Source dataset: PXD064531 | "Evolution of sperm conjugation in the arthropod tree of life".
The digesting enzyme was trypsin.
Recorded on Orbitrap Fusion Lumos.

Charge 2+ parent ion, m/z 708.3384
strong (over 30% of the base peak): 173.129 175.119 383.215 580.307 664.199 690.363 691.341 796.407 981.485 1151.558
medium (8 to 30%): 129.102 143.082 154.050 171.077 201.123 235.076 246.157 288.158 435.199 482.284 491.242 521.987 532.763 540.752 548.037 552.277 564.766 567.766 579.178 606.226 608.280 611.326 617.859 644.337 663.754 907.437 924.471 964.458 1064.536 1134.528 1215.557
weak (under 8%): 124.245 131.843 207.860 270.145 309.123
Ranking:
  SISM[+15.9949]GQGQEVHAR: 0.99
Modified residues: oxidation on M4
Calculated monoisotopic mass: 1414.6623 Da
Mass error: -0.0 ppm
Bond coverage: 10 of 12
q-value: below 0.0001
Protein: Uncharacterized protein (g.40565, A0A1B6EX97)
Position in protein: 1117-1129
Neutral mass: 1414.662 Da
Order not shown by the fragments: S1-I2, G7-Q8
Assigned peaks: y1 175.119; y2 246.157; y3 383.215; y4 482.284; y5 611.326; y7 796.407; y8 924.471; y9 981.485; y9^2+ 491.242; y10^2+ 564.766; y11 1215.557; y11^2+ 608.280; b2 201.123; b3 288.158; y8-NH3 907.437; y9-NH3 964.458; y10-CH4SO^2+ 532.763; y11-CH4SO 1151.558; b3-H2O 270.145; a2 173.129; int SM[+15.9949] 235.076